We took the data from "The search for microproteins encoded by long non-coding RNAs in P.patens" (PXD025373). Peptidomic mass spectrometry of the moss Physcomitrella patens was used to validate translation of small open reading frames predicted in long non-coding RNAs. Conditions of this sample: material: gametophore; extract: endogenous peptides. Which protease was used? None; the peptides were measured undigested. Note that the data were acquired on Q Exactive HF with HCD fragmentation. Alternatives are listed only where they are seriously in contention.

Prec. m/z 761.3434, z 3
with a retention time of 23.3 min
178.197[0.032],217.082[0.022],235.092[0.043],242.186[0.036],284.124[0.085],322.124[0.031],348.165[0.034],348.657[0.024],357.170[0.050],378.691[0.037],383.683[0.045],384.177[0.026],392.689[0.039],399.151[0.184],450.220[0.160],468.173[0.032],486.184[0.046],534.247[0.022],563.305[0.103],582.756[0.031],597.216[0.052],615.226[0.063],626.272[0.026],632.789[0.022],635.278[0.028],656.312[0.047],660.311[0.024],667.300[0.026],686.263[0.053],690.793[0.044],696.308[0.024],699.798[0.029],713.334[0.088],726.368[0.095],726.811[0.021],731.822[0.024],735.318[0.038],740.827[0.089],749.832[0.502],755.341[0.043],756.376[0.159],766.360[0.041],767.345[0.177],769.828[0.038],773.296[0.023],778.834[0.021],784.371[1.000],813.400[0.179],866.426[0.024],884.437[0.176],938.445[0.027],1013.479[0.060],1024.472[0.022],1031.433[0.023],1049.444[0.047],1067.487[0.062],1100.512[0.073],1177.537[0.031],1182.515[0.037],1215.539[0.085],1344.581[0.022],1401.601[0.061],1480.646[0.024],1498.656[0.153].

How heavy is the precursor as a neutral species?
Computed: 2281.008 Da. Method: (m/z − 1.00728) × 3.

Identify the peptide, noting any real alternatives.
QAREGNGAPGEDSEASYLKSSE
Confidence in the match: firm

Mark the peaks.
* 784.37 = b8+
* 749.83 = y14++
* 399.15 = int PGED
* 813.40 = y7+
* 767.35 = b8-NH3+
* 884.44 = y8+
* 450.22 = y4+
* 756.38 = a8+
* 1498.66 = y14+
* 563.31 = y5+
* 726.37 = y6+
* 740.83 = y14-H2O++
* 713.33 = b7+
* 284.12 = int PGE
* 1215.54 = y11+
* 1100.51 = y10+
* 615.23 = int PGEDSE
* 1067.49 = b11+
* 1401.60 = y13+
* 1013.48 = y9+
* 357.17 = b7++
* 656.31 = b6+
* 486.18 = int PGEDS
* 383.68 = b8-H2O++
* 690.79 = b14-H2O++
* 755.34 = parent-H2O+++
* 235.09 = y2+
* 766.36 = b8-H2O+
* 392.69 = b8++
* 735.32 = b15++
* 769.83 = b16-H2O++
* 1182.52 = b12+
* 242.19 = int LK
* 348.17 = b7-H2O++
* 582.76 = b12-H2O++
* 322.12 = y3+
* 699.80 = b14++
* 635.28 = b13++
* 938.45 = b10+
* 384.18 = b8-NH3++
* 626.27 = b13-H2O++
* 696.31 = b7-NH3+
* 1480.65 = y14-H2O+
* 348.66 = b7-NH3++
* 866.43 = y8-H2O+
* 217.08 = y2-H2O+
* 1024.47 = b20++
* 1344.58 = y12+
* 534.25 = b11++
* 778.83 = b16++

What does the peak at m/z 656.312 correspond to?
The peak at m/z 656.312 is the ion b6+, which here means the first 6 residues (QAREGN), charge 1+.